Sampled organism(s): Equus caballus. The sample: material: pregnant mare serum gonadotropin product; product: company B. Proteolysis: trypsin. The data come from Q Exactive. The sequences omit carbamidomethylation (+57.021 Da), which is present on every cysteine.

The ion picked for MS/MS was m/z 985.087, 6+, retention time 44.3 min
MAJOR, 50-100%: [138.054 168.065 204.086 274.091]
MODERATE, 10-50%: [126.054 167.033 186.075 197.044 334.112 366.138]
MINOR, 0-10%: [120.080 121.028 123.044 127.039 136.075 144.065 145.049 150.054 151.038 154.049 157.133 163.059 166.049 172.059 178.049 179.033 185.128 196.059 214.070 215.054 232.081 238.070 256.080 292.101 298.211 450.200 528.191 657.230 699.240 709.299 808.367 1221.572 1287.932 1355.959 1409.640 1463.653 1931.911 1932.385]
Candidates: unidentified
Observed mass: 5904.478 Da